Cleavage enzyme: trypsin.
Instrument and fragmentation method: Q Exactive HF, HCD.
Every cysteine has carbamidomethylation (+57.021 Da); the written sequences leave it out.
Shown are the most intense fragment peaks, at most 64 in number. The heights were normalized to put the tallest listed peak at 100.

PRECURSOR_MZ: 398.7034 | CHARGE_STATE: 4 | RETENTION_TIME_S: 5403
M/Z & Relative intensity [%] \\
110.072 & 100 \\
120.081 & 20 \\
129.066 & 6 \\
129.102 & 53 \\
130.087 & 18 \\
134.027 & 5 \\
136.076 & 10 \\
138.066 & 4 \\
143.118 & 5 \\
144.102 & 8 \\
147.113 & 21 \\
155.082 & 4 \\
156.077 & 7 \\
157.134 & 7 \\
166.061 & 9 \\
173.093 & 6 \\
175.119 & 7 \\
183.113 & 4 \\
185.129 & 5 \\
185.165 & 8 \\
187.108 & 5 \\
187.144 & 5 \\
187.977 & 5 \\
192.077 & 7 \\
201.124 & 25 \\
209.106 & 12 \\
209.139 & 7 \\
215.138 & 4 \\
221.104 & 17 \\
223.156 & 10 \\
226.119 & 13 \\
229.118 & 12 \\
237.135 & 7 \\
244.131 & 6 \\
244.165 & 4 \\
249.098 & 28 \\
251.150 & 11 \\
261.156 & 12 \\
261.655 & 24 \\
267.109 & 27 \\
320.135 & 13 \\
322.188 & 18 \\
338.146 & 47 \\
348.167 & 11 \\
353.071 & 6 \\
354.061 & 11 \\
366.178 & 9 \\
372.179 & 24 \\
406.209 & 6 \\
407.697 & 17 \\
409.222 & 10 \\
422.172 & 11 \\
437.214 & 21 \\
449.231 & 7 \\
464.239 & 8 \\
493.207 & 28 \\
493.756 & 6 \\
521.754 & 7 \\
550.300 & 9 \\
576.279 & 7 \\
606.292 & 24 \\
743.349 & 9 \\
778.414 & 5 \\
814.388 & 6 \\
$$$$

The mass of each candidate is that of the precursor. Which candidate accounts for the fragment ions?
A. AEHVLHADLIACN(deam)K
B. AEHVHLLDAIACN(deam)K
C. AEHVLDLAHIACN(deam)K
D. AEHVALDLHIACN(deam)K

C
Matched b and y ion counts: 10 for A, 8 for B, 16 for C and 10 for D.

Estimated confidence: 98%
Peak labels: 110.072 immonium H | 129.102 y1-H2O+ | 130.087 y1-NH3+ | 147.113 y1+ | 157.134 internal-LA-CO | 173.093 a2+ | 185.129 internal-LA | 201.124 internal-LD-CO | 209.139 internal-HV-CO | 223.156 internal-HI-CO | 229.118 internal-LD | 237.135 internal-HV | 244.131 y2-H2O+ | 249.098 internal-EH-H2O | 251.150 internal-HI | 267.109 internal-EH | 320.135 b3-H2O+ | 322.188 internal-LAH | 338.146 b3+ | 348.167 y9+++ | 366.178 internal-EHV | 372.179 y6++ | 407.697 y7++ | 409.222 a4+ | 422.172 y3+ | 437.214 b4+ | 464.239 y8++ | 493.207 y4+ | 493.756 b9++ | 521.754 y9++ | 550.300 b5+ | 606.292 y5+ | 743.349 y6+ | 778.414 b7+ | 814.388 y7+